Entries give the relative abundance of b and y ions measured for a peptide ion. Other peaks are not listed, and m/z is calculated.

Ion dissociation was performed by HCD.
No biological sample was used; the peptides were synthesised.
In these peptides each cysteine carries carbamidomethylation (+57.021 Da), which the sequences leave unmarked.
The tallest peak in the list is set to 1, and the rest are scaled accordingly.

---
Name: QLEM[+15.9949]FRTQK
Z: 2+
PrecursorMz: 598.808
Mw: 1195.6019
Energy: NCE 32
mz: [147.113, 242.150, 275.171, 371.193, 376.219, 413.716, 461.726, 478.237, 525.755, 532.320, 534.779, 679.389, 821.397, 826.424, 922.445, 955.467, 1050.504, 1068.551]
relInt: [0.425, 0.384, 0.086, 0.128, 0.197, 0.181, 0.040, 0.227, 0.489, 0.230, 0.214, 0.506, 0.064, 0.386, 0.051, 1.000, 0.102, 0.180]
ion: ["y1", "b2", "y2", "b3", "y3", "y6++", "b7++", "y7++", "b8++", "y4", "y8++", "y5", "b6", "y6", "b7", "y7", "b8", "y8"]

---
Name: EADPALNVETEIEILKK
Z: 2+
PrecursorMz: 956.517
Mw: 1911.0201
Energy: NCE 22
mz: [147.113, 275.208, 316.114, 388.292, 484.204, 501.376, 597.288, 630.419, 711.331, 714.919, 743.503, 798.964, 810.399, 856.477, 872.545, 891.996, 939.442, 973.593, 1040.490, 1102.635, 1169.532, 1201.704, 1282.616, 1315.747, 1411.659, 1428.831, 1499.868, 1524.743, 1596.921, 1637.827]
relInt: [0.025, 0.033, 0.020, 0.046, 0.037, 0.025, 0.143, 0.027, 0.042, 0.015, 0.015, 1.000, 0.072, 0.154, 0.012, 0.025, 0.031, 0.044, 0.010, 0.114, 0.009, 0.075, 0.009, 0.167, 0.014, 0.037, 0.012, 0.013, 0.024, 0.007]
ion: ["y1", "y2", "b3", "y3", "b5", "y4", "b6", "y5", "b7", "y12++", "y6", "y14++", "b8", "y15++", "y7", "y16++", "b9", "y8", "b10", "y9", "b11", "y10", "b12", "y11", "b13", "y12", "y13", "b14", "y14", "b15"]

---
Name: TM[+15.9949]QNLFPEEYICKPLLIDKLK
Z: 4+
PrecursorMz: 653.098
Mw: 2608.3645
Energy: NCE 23
mz: [147.113, 249.090, 260.197, 308.705, 377.149, 388.292, 470.315, 491.192, 501.970, 503.319, 534.363, 544.985, 604.276, 616.403, 620.350, 669.373, 670.920, 729.487, 751.344, 752.452, 787.768, 816.973, 881.495, 930.021, 939.624, 977.440, 1003.555, 1106.482, 1227.749]
relInt: [0.014, 0.017, 0.006, 0.009, 0.014, 0.013, 0.020, 0.079, 0.017, 0.016, 0.007, 0.008, 0.525, 0.026, 1.000, 0.081, 0.081, 0.009, 0.193, 0.121, 0.026, 0.147, 0.093, 0.872, 0.028, 0.009, 0.021, 0.009, 0.008]
ion: ["y1", "b2", "y2", "y5++", "b3", "y3", "y8++", "b4", "y12+++", "y4", "y9++", "y13+++", "b5", "y5", "y15+++", "y16+++", "y11++", "y6", "b6", "y12++", "y19+++", "y13++", "y14++", "y15++", "y8", "b8", "y16++", "b9", "y10"]

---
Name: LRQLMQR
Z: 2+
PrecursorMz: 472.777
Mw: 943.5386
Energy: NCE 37
mz: [175.119, 270.192, 303.178, 338.184, 398.251, 416.235, 434.218, 511.335, 547.302, 642.376, 675.361, 770.434]
relInt: [1.000, 0.119, 0.044, 0.134, 0.053, 0.071, 0.085, 0.106, 0.141, 0.180, 0.291, 0.109]
ion: ["y1", "b2", "y2", "y5++", "b3", "y6++", "y3", "b4", "y4", "b5", "y5", "b6"]

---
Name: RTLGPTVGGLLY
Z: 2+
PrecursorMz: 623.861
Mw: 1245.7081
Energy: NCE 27
mz: [182.081, 258.156, 295.165, 313.685, 363.219, 371.240, 391.730, 408.249, 420.240, 428.262, 465.271, 476.782, 522.292, 525.314, 533.324, 621.361, 626.362, 725.430, 782.452, 819.461, 839.473, 876.483, 952.557, 989.567, 1065.641]
relInt: [0.194, 0.011, 0.318, 0.002, 0.010, 0.033, 0.067, 0.006, 0.188, 0.027, 0.003, 0.193, 0.015, 0.007, 0.059, 0.007, 0.043, 0.156, 0.049, 0.009, 0.543, 0.009, 1.000, 0.003, 0.211]
ion: ["y1", "b2", "y2", "b6++", "b7++", "b3", "b8++", "y3", "b9++", "b4", "y4", "b10++", "y5", "b5", "b11++", "y6", "b6", "b7", "b8", "y8", "b9", "y9", "b10", "y10", "b11"]

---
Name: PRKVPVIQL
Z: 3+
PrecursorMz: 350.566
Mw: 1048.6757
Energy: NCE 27
mz: [132.102, 241.166, 254.161, 260.160, 289.692, 339.227, 395.769, 459.798, 481.325, 578.377, 677.446, 790.530]
relInt: [0.430, 0.039, 0.039, 0.010, 0.220, 1.000, 0.432, 0.101, 0.230, 0.037, 0.326, 0.044]
ion: ["y1", "b4++", "b2", "y2", "b5++", "b6++", "b7++", "b8++", "b4", "b5", "b6", "b7"]

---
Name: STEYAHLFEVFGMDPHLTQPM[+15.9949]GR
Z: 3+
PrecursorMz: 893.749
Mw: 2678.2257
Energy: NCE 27
mz: [318.130, 476.229, 526.769, 604.287, 678.313, 689.289, 705.335, 801.382, 802.373, 818.419, 931.414, 939.437, 949.441, 987.956, 995.979, 1052.531, 1064.509, 1078.484, 1100.027, 1177.552, 1324.621, 1627.710]
relInt: [0.018, 0.110, 1.000, 0.028, 0.031, 0.097, 0.159, 0.034, 0.124, 0.155, 0.071, 0.154, 0.034, 0.038, 0.038, 0.124, 0.115, 0.078, 0.028, 0.092, 0.039, 0.190]
ion: ["b3", "y4", "y9++", "y5", "y12++", "b6", "y6", "y14++", "b7", "y7", "b16++", "y16++", "b8", "b17++", "y17++", "y9", "y18++", "b9", "y19++", "b10", "b11", "b14"]